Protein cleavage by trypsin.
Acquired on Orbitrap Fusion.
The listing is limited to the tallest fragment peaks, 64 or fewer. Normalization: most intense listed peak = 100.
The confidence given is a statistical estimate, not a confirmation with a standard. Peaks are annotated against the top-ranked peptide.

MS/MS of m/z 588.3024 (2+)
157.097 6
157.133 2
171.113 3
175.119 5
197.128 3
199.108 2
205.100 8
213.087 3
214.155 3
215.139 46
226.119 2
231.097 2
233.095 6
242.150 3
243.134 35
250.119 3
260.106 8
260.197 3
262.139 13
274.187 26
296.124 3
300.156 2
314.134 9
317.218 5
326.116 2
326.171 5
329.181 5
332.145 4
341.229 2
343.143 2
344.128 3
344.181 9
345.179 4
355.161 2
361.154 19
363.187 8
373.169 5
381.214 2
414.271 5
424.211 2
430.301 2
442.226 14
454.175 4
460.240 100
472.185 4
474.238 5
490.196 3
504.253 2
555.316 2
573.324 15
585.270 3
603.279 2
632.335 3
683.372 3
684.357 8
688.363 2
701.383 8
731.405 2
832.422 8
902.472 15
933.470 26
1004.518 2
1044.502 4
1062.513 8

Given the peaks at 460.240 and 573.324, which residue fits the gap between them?
A residue mass of 113.084, that of leucine or isoleucine (L/I), matches the observed gap of 113.084.

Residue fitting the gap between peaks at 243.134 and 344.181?
Gap of 101.047 observed, consistent with residue mass 101.048 for threonine (T).

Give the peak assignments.
171.113: int PT-CO, 199.108: int PT, 205.100: int TM-CO, 213.087: int ET-H2O, 214.155: int QI-CO, 215.139: a2+, 231.097: int ET, 233.095: int TM, 242.150: int QI, 243.134: b2+, 260.106: int MQ, 262.139: y2+, 296.124: int PTD-H2O, 314.134: int PTD, 326.171: b3-H2O+, 343.143: int TMQ-H2O, 344.181: b3+, 345.179: y3-H2O+, 361.154: int TMQ, 363.187: y3+, 442.226: y4-H2O+, 460.240: y4+, 474.238: int TMQI, 490.196: int ETMQ, 555.316: y5-H2O+, 573.324: y5+, 585.270: b5-H2O+, 603.279: b5+, 683.372: y6-H2O+, 684.357: y6-NH3+, 701.383: y6+, 832.422: y7+, 933.470: y8+, 1044.502: y9-H2O+, 1062.513: y9+

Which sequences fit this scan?
IETMQIPTDK, near certain